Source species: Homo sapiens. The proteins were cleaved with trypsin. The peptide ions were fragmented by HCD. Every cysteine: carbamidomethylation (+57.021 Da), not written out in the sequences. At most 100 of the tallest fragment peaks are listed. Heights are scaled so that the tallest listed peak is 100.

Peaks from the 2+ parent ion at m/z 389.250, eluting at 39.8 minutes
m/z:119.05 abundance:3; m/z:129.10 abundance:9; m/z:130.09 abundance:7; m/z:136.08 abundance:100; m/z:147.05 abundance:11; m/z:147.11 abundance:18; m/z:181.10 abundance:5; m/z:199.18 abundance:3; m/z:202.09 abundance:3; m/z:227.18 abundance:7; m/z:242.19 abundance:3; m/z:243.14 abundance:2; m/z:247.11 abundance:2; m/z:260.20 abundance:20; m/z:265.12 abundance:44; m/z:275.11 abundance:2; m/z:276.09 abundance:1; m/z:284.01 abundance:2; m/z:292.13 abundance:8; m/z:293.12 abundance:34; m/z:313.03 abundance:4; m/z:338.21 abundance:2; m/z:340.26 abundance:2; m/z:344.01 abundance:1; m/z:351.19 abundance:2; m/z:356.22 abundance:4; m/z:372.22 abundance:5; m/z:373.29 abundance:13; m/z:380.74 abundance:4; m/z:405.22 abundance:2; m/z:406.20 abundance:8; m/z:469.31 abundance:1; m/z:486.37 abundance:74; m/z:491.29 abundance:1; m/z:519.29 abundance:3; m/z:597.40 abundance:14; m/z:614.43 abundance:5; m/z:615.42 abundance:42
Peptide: YQLLLK - 35% or YQIILK - 30% or YQILLK - 30%
These differ only by I and L, which have the same mass.
Neutral mass: 776.485 Da
Annotated peaks, assuming the first:
129.10 y1-H2O
130.09 y1-NH3
136.08 Imm-Y
147.11 y1
199.18 int LL-CO
227.18 int LL
242.19 y2-H2O
260.20 y2
275.11 b2-NH3
292.13 b2
340.26 int LLL
373.29 y3
380.74 p-NH3^2
405.22 b3
486.37 y4
597.40 y5-NH3
614.43 y5